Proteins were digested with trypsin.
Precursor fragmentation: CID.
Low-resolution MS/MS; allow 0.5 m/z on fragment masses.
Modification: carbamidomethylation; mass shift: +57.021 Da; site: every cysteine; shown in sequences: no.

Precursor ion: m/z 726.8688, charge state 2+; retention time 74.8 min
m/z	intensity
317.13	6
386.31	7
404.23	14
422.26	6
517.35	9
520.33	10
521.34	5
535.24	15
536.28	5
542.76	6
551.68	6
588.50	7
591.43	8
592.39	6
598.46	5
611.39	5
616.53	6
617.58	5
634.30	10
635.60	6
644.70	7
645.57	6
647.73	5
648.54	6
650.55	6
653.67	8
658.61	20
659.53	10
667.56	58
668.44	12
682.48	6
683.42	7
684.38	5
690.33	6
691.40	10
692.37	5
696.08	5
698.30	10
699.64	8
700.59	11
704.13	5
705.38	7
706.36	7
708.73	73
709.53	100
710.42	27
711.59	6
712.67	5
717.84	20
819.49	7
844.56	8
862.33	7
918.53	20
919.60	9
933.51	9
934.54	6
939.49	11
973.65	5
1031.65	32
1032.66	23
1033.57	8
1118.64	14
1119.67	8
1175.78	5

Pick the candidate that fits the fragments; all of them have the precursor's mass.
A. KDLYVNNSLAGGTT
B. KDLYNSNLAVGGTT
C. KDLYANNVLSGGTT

Option C: KDLYANNVLSGGTT.

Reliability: near certain, 99%
Labelled peaks: 422.26 -> y5; 535.24 -> y6; 634.30 -> y7; 933.51 -> y10; 520.33 -> b4; 591.43 -> b5; 705.38 -> b6; 819.49 -> b7; 918.53 -> b8; 1031.65 -> b9; 1118.64 -> b10; 1175.78 -> b11; 667.56 -> b13^2; 317.13 -> y4-H2O; 404.23 -> y5-H2O; 517.35 -> y6-H2O; 844.56 -> y9-H2O; 717.84 -> parent-H2O^2; 521.34 -> b4 iso1; 536.28 -> y6 iso1; 919.60 -> b8 iso1; 934.54 -> y10 iso1; 1032.66 -> b9 iso1; 1119.67 -> b10 iso1